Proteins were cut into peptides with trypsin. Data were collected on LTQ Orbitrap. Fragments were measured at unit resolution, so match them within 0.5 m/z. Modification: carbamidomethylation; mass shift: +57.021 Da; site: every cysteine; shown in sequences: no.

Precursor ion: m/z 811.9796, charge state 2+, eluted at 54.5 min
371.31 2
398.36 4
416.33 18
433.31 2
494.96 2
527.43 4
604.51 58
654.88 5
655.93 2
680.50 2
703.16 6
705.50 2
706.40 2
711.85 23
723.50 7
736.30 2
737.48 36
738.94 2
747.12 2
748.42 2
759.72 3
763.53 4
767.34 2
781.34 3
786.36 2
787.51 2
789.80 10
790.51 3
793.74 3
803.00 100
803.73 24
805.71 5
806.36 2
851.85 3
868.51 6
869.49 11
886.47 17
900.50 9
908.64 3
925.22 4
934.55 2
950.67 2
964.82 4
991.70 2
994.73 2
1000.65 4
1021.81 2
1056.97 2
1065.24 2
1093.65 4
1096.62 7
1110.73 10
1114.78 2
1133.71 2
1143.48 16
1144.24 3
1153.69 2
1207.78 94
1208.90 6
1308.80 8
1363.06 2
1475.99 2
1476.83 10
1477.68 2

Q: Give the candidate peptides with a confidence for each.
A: SINTPPLYPIGPLIK
Estimated probability: 0.99
Close rivals: none close

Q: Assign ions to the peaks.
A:
- 527.43: y_5
- 737.48: y_7
- 900.50: y_8
- 1110.73: y_10
- 1207.78: y_11
- 604.51: y_11(2+)
- 1308.80: y_12
- 654.88: y_12(2+)
- 711.85: y_13(2+)
- 416.33: b_4
- 723.50: b_7
- 886.47: b_8
- 1096.62: b_10
- 1153.69: b_11
- 1476.83: b_14
- 1093.65: y_10-NH3
- 398.36: b_4-H2O
- 705.50: b_7-H2O
- 868.51: b_8-H2O
- 869.49: b_8-NH3
- 803.00: prec-H2O(2+)
- 1208.90: y_11 M+1
- 1477.68: b_14 M+1

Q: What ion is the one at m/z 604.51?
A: m/z 604.51: y_11(2+), the last 11 residues (PPLYPIGPLIK), charge 2+.

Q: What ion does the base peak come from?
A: That peak, m/z 803.00, is prec-H2O(2+): the whole peptide after loss of water.